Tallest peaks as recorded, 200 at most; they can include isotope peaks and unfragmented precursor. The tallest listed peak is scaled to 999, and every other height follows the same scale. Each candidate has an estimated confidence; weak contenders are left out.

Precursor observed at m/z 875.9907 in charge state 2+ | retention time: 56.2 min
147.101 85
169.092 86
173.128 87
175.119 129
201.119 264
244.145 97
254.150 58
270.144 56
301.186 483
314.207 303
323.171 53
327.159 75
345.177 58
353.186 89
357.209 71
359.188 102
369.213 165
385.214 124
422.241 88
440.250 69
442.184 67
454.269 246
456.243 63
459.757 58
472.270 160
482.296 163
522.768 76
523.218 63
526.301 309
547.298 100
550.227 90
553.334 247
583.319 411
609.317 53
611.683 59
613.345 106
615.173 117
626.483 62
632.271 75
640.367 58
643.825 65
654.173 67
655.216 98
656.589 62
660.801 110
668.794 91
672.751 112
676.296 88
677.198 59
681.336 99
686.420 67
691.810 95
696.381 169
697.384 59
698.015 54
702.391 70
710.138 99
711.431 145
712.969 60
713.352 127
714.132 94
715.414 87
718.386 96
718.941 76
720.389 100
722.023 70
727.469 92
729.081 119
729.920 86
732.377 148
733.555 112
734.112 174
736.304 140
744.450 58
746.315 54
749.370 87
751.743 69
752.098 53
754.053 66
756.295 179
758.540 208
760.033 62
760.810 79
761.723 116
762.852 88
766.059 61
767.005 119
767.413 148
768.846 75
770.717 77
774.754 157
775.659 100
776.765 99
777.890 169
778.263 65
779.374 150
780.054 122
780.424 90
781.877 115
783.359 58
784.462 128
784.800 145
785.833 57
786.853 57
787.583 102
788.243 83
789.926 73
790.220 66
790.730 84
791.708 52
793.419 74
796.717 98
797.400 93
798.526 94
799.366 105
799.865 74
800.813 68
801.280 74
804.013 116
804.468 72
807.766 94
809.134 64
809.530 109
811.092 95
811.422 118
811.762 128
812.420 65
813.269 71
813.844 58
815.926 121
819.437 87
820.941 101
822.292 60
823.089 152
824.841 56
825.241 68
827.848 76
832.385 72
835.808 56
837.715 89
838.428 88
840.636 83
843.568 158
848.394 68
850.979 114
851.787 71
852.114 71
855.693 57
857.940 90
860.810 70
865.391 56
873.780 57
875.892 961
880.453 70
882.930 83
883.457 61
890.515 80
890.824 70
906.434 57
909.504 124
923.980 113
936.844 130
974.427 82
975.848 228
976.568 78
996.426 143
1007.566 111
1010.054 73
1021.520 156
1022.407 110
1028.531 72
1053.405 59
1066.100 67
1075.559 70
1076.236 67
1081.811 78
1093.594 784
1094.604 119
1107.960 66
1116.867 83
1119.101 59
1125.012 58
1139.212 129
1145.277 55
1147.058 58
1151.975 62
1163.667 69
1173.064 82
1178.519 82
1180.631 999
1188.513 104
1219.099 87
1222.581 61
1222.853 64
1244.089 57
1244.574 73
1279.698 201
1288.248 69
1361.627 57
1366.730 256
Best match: SLLASVSPSAAALGPGAPGK
P(correct): 99%
Precursor error: +2.5 ppm | Intensity explained: 24% | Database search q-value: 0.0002 | Protein: AP2 domain transcription factor AP2X-1 (AP2X1, S8G6D4) | Species: Toxoplasma gondii | Measured neutral mass: 1749.967 Da
Fragment annotation:
- y_3, 301.186
- y_6, 526.301
- y_7, 583.319
- y_11, 909.504
- y_13, 1093.594
- y_13++, 547.298
- y_14, 1180.631
- y_15, 1279.698
- y_16, 1366.730
- b_2, 201.119
- b_3, 314.207
- b_5, 472.270
- y_18-NH3++, 767.413
- b_5-H2O, 454.269
- b_6-H2O, 553.334
- b_7-H2O, 640.367
- a_2, 173.128
- int PGAP, 323.171
- int ASVS, 345.177
- y_13 isotope, 1094.604

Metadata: Organism(s): Toxoplasma gondii ME49. Biotinylated proteins enriched on streptavidin magnetic beads, separated by SDS-PAGE, in-gel reduced, alkylated and trypsin-digested; peptides analysed by LC-MS/MS on Orbitrap Astral and Orbitrap Eclipse. Sample details: extract: streptavidin enrichment of biotinylated proteins, in-gel tryptic digest. For digestion, trypsin was used.